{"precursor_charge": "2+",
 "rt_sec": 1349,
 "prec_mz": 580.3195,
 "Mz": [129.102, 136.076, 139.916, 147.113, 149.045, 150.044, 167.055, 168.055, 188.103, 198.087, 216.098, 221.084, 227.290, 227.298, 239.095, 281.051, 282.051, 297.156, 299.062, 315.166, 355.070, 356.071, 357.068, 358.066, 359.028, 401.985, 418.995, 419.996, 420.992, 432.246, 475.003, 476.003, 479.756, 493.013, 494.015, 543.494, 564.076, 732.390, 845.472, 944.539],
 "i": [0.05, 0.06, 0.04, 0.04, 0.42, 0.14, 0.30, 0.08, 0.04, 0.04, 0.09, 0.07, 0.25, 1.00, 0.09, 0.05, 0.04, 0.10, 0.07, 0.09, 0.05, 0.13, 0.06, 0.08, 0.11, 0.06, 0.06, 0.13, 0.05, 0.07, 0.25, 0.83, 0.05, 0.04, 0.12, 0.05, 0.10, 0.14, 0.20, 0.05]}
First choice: NTVISVNPSTK, 0.99
Mods: none; Calculated monoisotopic mass: 1158.6245 Da; Precursor error: -0.0 ppm; Bonds covered: 5 of 10; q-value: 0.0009; From protein: Vascular cell adhesion protein 1 (VCAM1, P19320); Residues: 225-235; Organism: Homo sapiens; Residues the ladder does not order: N1-T2, S5-N7, P8-T10
Peak assignments:
ion	m/z
y1-H2O+	129.102
y1+	147.113
a2+	188.103
b2-H2O+	198.087
b2+	216.098
b3-H2O+	297.156
b3+	315.166
y4+	432.246
y7+	732.390
y8+	845.472
y9+	944.539

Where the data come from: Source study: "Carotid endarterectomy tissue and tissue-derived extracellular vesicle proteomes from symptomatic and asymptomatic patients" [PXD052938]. The sample was taken from Homo sapiens. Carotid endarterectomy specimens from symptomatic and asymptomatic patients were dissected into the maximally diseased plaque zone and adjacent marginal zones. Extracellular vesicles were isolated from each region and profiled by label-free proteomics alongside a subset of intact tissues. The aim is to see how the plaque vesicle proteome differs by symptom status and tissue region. Tissue was pulverised and extracted in RIPA buffer. EVs were isolated by collagenase digestion, size exclusion chromatography and density gradient ultracentrifugation. Digestion used the PreOmics iST kit (Lys-C/trypsin). Label-free LC-MS/MS was run on an Orbitrap Exploris 480. The protease used was trypsin. Instrument: Orbitrap Exploris 480, HCD.